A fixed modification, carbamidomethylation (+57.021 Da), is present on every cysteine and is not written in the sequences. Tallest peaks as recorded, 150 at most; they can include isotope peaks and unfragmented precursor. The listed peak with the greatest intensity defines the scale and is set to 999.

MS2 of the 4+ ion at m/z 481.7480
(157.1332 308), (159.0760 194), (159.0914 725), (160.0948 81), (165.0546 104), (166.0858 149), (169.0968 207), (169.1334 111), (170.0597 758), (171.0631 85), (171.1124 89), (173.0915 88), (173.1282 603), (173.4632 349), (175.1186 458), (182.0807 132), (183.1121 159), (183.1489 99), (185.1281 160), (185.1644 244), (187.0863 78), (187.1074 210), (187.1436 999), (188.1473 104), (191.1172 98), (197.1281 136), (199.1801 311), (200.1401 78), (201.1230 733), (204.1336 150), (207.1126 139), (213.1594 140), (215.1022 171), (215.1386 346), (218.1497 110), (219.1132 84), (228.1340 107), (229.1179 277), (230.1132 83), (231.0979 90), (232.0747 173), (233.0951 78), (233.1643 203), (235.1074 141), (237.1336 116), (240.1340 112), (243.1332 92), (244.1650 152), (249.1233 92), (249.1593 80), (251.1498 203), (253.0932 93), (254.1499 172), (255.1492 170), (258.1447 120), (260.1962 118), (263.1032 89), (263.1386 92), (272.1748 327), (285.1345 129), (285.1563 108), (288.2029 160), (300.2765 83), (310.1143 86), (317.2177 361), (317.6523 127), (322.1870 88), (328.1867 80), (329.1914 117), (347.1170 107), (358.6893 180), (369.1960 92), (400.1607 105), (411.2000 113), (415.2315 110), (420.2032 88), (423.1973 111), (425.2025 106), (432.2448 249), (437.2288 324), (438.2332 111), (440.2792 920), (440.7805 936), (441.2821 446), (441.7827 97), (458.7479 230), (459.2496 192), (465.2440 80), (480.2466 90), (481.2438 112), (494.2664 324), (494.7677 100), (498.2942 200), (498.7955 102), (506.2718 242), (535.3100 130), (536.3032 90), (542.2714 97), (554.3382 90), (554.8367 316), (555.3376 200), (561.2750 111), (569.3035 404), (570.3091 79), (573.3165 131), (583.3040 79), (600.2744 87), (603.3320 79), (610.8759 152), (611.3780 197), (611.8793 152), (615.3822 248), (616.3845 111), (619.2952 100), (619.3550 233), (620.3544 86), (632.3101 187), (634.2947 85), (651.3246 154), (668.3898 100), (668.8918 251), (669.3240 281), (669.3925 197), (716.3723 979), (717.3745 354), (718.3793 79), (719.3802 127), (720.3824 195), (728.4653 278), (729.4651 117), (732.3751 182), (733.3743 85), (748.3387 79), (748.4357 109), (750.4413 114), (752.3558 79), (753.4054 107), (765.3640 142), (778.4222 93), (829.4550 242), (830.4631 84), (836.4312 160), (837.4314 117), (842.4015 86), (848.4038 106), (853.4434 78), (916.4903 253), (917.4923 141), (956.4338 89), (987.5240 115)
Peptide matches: {"WIHVDNTAASIFHDGIK": "99%"}
Modifications: none
Calculated monoisotopic mass: 1922.9639 Da
Error: -0.5 ppm
Share of listed intensity explained: 26%
Backbone bonds with an ion: 12 of 16
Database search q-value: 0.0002
Stretches of unproven order: W1-I2, V4-D5, T7-A8, I16-K17
Assigned peaks:
y2 260.20
y3 317.22
y4 432.24
y5 569.30
y5^2 285.16
y6 716.37
y6^2 358.69
y7 829.46
y7^2 415.23
y8 916.49
y8^2 458.75
y9 987.52
y9^2 494.27
y15^3 542.27
b3 437.23
b5 651.32
b6 765.36
b6-17 748.34
b7-18 848.40
b7-17^2 425.20
a2 272.17
internal-AAS 230.11
internal-HDG 310.11
internal-FHD 400.16
internal-HDGI 423.20
internal-IHVD 465.24
imm W 159.09
imm W isotope 160.09
b3 isotope 438.23
y8^2 isotope 459.25
y9^2 isotope 494.77
y5 isotope 570.31
y6 isotope 717.37
y6 2nd isotope 718.38
y7 isotope 830.46
y8 isotope 917.49

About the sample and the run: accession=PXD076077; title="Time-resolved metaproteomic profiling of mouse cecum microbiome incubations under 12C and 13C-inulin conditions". Digestion: trypsin. The instrument was Orbitrap Fusion, and the fragmentation method was HCD.